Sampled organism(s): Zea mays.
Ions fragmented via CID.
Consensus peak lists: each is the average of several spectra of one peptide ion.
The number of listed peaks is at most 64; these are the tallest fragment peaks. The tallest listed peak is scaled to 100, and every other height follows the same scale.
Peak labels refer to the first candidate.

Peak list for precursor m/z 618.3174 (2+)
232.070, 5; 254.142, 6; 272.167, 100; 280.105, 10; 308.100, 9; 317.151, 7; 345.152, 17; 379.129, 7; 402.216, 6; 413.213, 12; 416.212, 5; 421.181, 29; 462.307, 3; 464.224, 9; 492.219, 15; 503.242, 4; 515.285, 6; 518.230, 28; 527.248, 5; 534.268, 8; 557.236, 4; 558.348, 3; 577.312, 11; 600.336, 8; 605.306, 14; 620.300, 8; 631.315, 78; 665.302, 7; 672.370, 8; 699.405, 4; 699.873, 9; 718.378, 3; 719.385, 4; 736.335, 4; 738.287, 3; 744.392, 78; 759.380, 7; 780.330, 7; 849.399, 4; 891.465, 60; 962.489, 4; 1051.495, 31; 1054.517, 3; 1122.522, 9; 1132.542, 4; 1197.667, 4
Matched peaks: {"272.167": "y2 +PR", "518.230": "y4 +MD", "631.315": "y5 +I", "744.392": "y6 +L", "891.465": "y7 +F", "1051.495": "y8 +C(cam)", "1122.522": "y9 +A", "345.152": "b3 +LAC(cam)", "492.219": "b4 +F", "605.306": "b5 +L", "718.378": "b6 +I", "464.224": "a4", "577.312": "a5", "232.070": "int AC(cam)", "280.105": "int C(cam)F-CO", "308.100": "int C(cam)F", "421.181": "int C(cam)FL", "534.268": "int C(cam)FLI"}
Rank 1: LAC(cam)FLIMDPR [confident]
Modifications: carbamidomethylation on C3 | Molecular formula: C55H90N14O14S2 | Monoisotopic mass: 1234.6202 Da | Matched intensity: 77%